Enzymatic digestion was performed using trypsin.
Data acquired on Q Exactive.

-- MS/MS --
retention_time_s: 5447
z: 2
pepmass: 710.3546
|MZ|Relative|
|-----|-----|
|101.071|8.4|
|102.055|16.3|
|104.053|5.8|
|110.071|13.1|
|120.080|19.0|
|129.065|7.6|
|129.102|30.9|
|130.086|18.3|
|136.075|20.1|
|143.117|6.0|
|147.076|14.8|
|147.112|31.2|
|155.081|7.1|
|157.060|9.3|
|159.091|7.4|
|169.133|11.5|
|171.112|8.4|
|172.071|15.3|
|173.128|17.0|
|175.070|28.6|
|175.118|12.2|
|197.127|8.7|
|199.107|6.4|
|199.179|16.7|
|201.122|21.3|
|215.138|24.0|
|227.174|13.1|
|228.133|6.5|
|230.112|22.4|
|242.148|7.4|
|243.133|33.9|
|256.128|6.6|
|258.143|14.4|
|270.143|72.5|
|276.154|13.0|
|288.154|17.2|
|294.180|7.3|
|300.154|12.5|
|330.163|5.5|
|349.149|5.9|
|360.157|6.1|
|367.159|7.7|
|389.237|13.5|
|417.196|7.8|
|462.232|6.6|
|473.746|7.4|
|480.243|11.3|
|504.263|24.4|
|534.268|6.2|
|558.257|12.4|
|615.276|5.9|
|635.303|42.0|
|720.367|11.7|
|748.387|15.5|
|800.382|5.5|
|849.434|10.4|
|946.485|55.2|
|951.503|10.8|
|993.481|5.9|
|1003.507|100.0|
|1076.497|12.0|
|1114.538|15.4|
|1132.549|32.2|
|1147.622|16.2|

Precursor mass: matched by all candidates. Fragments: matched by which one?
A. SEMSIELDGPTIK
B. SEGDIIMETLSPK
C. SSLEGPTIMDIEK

C = SSLEGPTIMDIEK.

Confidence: firm, 99%
Assignments: [(102.055, "immonium E"), (104.053, "immonium M"), (129.102, "y1-H2O"), (130.086, "y1-NH3"), (147.076, "a2"), (147.112, "y1"), (155.081, "internal-GP"), (157.060, "b2-H2O"), (171.112, "internal-PT-CO"), (173.128, "internal-SL-CO"), (175.070, "b2"), (197.127, "internal-TI-H2O"), (199.107, "internal-PT"), (201.122, "internal-SL"), (215.138, "internal-TI"), (243.133, "internal-LE"), (256.128, "internal-GPT"), (258.143, "y2-H2O"), (270.143, "b3-H2O"), (276.154, "y2"), (288.154, "b3"), (300.154, "internal-LEG"), (330.163, "internal-SLE"), (360.157, "internal-IMD"), (389.237, "y3"), (417.196, "b4"), (473.746, "y8²⁺"), (504.263, "y4"), (558.257, "internal-PTIMD"), (635.303, "y5"), (748.387, "y6"), (849.434, "y7"), (946.485, "y8"), (1003.507, "y9"), (1114.538, "y10-H2O"), (1132.549, "y10")]